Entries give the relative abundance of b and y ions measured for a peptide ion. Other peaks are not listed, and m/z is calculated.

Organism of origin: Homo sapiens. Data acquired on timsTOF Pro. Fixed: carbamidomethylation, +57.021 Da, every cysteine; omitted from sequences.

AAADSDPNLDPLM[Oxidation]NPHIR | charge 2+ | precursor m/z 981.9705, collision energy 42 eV
• 329.146 : 301 b4
• 522.315 : 258 y4
• 531.205 : 999 b6
• 628.257 : 398 b7
• 855.384 : 215 b9
• 970.411 : 687 b10
• 993.530 : 129 y8
• 1108.557 : 408 y9
• 1327.583 : 301 b13
• 1432.737 : 516 y12

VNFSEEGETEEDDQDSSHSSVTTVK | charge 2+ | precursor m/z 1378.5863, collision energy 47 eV
• 246.181 : 375 y2
• 347.229 : 999 y3
• 361.187 : 172 b3
• 448.277 : 765 y4
• 706.304 : 671 b6
• 721.409 : 359 y7
• 858.468 : 640 y8
• 892.368 : 156 b8
• 1032.532 : 593 y10
• 1275.618 : 156 y12
• 1366.528 : 562 b12
• 1481.555 : 749 b13

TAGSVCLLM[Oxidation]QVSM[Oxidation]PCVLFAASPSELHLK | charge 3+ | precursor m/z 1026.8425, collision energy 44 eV
• 230.114 : 414 b3
• 260.197 : 666 y2
• 317.146 : 378 b4
• 397.256 : 99 y3
• 416.214 : 387 b5
• 455.753 : 648 y8(2+)
• 491.272 : 999 y9(2+)
• 510.340 : 945 y4
• 576.245 : 423 b6
• 600.325 : 450 y11(2+)
• 656.867 : 972 y12(2+)
• 689.329 : 90 b7
• 726.414 : 450 y6
• 786.416 : 774 y14(2+)
• 802.413 : 414 b8
• 823.467 : 630 y7
• 834.943 : 729 y15(2+)
• 908.460 : 810 y16(2+)
• 910.499 : 549 y8
• 949.448 : 504 b9
• 951.976 : 225 y17(2+)
• 981.536 : 450 y9
• 1001.510 : 405 y18(2+)
• 1052.573 : 180 y10
• 1065.540 : 513 y19(2+)
• 1077.507 : 477 b10
• 1139.057 : 558 y20(2+)
• 1176.575 : 297 b11
• 1195.599 : 387 y21(2+)
• 1199.642 : 603 y11
• 1252.141 : 378 y22(2+)
• 1312.726 : 450 y12
• 1332.157 : 873 y23(2+)
• 1410.643 : 243 b13
• 1453.718 : 360 y26(2+)

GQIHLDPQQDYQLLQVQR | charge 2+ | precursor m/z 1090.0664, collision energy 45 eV
• 402.246 : 273 y3
• 436.230 : 636 b4
• 530.305 : 569 y4
• 549.314 : 647 b5
• 643.389 : 257 y5
• 664.341 : 999 b6
• 756.473 : 307 y6
• 884.531 : 312 y7
• 1047.595 : 61 y8
• 1132.538 : 419 b10
• 1162.621 : 134 y9
• 1290.680 : 56 y10
• 1295.601 : 497 b11
• 1418.739 : 123 y11
• 1515.791 : 307 y12
• 1649.828 : 56 b14

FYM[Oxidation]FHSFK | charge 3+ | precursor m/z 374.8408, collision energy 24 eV
• 294.181 : 365 y2
• 333.174 : 512 y5(2+)
• 381.213 : 512 y3
• 458.174 : 288 b3
• 518.272 : 314 y4
• 665.341 : 999 y5
• 812.376 : 269 y6